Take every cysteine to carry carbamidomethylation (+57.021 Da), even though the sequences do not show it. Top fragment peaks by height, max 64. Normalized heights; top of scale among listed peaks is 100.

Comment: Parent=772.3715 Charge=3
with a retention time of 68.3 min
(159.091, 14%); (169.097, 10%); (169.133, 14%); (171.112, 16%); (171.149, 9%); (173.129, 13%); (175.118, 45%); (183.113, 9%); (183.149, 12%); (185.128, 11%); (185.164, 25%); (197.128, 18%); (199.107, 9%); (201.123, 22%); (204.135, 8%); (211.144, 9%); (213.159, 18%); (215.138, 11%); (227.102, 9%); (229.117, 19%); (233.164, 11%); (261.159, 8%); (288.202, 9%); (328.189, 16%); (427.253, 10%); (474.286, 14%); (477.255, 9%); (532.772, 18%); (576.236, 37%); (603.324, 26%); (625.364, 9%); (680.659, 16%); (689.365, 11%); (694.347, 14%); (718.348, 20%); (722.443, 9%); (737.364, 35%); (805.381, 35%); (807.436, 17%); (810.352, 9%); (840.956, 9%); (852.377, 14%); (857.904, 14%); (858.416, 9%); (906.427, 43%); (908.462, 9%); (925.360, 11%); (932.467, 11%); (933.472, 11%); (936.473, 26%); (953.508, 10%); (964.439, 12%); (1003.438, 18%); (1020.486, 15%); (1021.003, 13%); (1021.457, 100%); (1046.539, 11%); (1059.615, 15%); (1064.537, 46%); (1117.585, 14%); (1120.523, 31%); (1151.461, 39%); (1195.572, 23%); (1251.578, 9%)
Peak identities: 175.118 [y1], 288.202 [y2], 474.286 [y3], 603.324 [y4], 718.348 [y5], 805.381 [y6], 906.427 [y7], 1021.457 [y8], 1120.523 [y9], 1251.578 [y10], 213.159 [b2], 694.347 [b6], 807.436 [b7], 936.473 [b8], 1064.537 [b9], 532.772 [b9 2+], 1195.572 [b10], 1003.438 [y8-H2O], 1046.539 [b9-H2O], 185.164 [a2], 197.128 [int LT-H2O], 215.138 [int LT], 159.091 [imm. W]
Matches:
1) VLTNHELEQMVDTSDEWIR (confidence 0.99)
Modifications: none
Precursor error: +1.2 ppm
Bond coverage: 14 of 18
Stretches of unproven order: V1-L2, T3-E6

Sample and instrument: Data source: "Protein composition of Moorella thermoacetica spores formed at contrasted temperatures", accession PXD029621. The origin of the sample is Moorella thermoacetica ATCC 39073. The study asks how sporulation temperature affects the structure and protein composition of Moorella thermoacetica spores. Spores were produced at the optimal (55 °C) or low-limit (45 °C) temperature, and total spore protein extracts were compared by label-free shotgun proteomics on three biological replicates per temperature. Conditions of this sample: strain: ATCC 39073; material: spores; treatment: sporulation at 55 °C; medium: meat liver agar; extract: total spore protein extract. Enzymatic digestion was performed using trypsin. Peptides were fragmented with HCD and the spectra were recorded on Exactive Plus.